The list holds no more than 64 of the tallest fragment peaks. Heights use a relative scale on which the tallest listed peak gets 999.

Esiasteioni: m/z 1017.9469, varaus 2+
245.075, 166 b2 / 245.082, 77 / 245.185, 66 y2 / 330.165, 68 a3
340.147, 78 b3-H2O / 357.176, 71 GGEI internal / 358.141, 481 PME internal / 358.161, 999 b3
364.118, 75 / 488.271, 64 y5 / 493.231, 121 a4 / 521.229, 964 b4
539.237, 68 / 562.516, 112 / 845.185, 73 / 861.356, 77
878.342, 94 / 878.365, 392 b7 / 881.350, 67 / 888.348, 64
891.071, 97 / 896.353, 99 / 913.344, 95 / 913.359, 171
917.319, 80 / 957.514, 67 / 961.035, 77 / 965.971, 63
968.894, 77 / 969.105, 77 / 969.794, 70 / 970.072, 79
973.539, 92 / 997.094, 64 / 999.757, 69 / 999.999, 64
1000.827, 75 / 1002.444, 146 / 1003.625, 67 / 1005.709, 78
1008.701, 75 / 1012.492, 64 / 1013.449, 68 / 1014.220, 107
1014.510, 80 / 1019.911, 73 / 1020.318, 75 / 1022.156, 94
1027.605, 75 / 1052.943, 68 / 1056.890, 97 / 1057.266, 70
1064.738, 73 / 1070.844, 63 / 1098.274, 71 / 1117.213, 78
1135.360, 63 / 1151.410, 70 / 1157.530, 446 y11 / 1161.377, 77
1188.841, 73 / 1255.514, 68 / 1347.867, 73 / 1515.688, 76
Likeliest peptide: DELYPMEPEEEANGGEIL
Assignment confidence: 90%
Next best: nothing close
PTMs: none
Elemental formula: C87H131N19O35S
Calculated monoisotopic mass: 2033.8776 Da
Matched intensity: 49%
Protein match: Proenkephalin-A (Penk, P22005)
Position in protein: 115-132
Protein's organism: Mus musculus
Measured neutral mass: 2033.879 Da
Order not fixed by the main ion series: D1-E2, P5-E7, P8-N13, G14-E16

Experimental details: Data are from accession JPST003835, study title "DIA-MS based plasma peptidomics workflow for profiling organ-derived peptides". Sample organism: Mus musculus. Recorded for this sample: material: cerebellum; extract: endogenous peptide extract. Note that the peptides were measured with no protease digestion. What were the spectra measured on? timsTOF HT.